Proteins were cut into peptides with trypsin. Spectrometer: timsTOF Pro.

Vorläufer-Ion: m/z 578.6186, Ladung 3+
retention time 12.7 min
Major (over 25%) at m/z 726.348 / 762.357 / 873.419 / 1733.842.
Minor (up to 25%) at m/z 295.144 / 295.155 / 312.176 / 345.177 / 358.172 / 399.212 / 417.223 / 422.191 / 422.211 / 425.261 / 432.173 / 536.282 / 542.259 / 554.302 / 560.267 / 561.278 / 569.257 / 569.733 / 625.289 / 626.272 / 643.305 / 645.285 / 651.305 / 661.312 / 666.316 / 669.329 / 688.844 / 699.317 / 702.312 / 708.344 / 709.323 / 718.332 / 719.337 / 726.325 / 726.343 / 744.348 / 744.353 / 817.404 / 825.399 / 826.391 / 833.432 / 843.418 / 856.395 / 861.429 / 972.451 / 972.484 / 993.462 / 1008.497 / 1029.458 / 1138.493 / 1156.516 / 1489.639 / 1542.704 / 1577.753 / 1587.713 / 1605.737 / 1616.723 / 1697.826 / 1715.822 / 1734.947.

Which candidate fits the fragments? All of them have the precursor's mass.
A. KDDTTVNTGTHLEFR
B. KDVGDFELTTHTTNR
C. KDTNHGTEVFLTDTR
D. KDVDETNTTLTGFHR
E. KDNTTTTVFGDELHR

Chosen: E (KDNTTTTVFGDELHR).

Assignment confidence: near certain, 99%
Labelled peaks: 312.176: y2+, 425.261: y3+, 554.302: y4+, 669.329: y5+, 726.348: y6+, 873.419: y7+, 972.484: y8+, 688.844: y12++, 1605.737: y14+, 358.172: b3+, 560.267: b5+, 661.312: b6+, 762.357: b7+, 861.429: b8+, 1008.497: b9+, 295.155: y2-NH3+, 708.344: y6-H2O+, 709.323: y6-NH3+, 856.395: y7-NH3+, 1587.713: y14-H2O+, 542.259: b5-H2O+, 643.305: b6-H2O+, 744.353: b7-H2O+, 843.418: b8-H2O+, 422.211: b8-H2O++, 1542.704: b14-NH3+, 833.432: a8+, 1733.842: precursor+, 432.173: internal-DNTT